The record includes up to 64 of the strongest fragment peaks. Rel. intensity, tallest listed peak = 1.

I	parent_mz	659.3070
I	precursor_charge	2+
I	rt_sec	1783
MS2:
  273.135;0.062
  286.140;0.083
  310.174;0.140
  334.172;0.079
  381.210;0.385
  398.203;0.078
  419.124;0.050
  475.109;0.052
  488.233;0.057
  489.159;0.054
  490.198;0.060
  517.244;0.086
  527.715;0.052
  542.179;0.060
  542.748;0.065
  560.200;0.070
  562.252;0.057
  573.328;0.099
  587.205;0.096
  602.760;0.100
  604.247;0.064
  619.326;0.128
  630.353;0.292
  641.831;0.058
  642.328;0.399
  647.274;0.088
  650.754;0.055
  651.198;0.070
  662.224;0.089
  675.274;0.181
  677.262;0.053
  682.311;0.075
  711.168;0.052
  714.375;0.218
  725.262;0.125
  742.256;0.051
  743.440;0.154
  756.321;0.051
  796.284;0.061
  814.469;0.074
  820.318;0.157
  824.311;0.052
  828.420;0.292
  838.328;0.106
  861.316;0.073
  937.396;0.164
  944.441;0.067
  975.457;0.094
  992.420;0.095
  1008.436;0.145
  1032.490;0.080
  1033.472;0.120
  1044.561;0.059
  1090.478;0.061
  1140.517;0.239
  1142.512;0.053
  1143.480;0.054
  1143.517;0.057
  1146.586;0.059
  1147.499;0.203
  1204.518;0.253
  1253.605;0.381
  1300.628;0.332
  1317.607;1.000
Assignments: 286.140 is b3, 310.174 is y2, 334.172 is int AYV, 381.210 is y3, 488.233 is y8++, 490.198 is b5, 587.205 is b6-NH3, 602.760 is y11++, 604.247 is b6, 647.274 is a7, 675.274 is b7, 714.375 is y6, 820.318 is b8-H2O, 828.420 is y7, 838.328 is b8, 937.396 is b9, 944.441 is b10-CH4SO, 975.457 is y8, 1008.436 is b10, 1032.490 is y9, 1147.499 is y10, 1204.518 is y11, 1317.607 is parent
Interpretation: IGDGM[+15.9949]NAYVAYK
How sure: confident, 99%
Other candidates: -
PTMs: oxidation on M5
Elemental formula: C58H88N14O19S
Mass error: -5.8 ppm
Matched intensity: 49%
Backbone bonds with an ion: 10 of 11
Protein match: Sorting nexin-1 (SNX1, Q05B62)
Protein's organism: Bos taurus
Stretches of unproven order: Y11-K12

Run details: Organism of origin: Bos taurus. The sample: strain: Holstein (donor dams); material: pooled embryos; setting: developed in vivo; time: blastocyst. The enzyme used for digestion was trypsin. Note that the instrument was timsTOF Pro.